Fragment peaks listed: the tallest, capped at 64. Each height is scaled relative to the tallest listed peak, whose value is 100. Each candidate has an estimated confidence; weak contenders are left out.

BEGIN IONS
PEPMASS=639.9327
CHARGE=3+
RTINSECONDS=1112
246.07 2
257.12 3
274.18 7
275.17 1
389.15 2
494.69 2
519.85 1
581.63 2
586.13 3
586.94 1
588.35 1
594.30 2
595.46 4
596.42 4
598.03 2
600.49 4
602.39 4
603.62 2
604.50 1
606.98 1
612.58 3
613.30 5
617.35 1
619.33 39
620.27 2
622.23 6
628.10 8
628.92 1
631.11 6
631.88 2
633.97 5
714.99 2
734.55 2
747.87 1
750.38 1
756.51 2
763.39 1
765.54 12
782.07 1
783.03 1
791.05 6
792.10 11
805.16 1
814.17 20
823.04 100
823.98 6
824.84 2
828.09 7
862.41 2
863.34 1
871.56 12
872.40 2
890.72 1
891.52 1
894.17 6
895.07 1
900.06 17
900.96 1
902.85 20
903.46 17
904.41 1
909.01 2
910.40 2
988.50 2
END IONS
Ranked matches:
#1 LC[Carbamidomethyl]DTM[Oxidation]NEKC[Carbamidomethyl]KPTC[Carbamidomethyl]SGT (confidence 0.99)
Chemical formula: C73H124N22O30S4; Calculated mass: 1916.7737 Da; Bond coverage: 7 of 15; From protein: Uromodulin (UMOD, P07911); Precursor neutral mass: 1916.776 Da
Labelled peaks: 274.18 is b2 | 619.33 is b5-H2O | 620.27 is b5-H2O M+1 | 622.23 is y6 | 765.54 is y13++ | 814.17 is y14-H2O++ or y14-NH3++ | 823.04 is y14++ | 828.09 is b13++ | 871.56 is b14++ | 900.06 is b15++ | 902.85 is y15++

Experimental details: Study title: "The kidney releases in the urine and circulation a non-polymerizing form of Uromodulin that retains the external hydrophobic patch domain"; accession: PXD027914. The sample originates from Homo sapiens. Sample details: method: Orbitrap Fusion Lumos, chymotrypsin digest, CID. Digestion was done with chymotrypsin. These are CID spectra. Fragment tolerance: 0.5 m/z.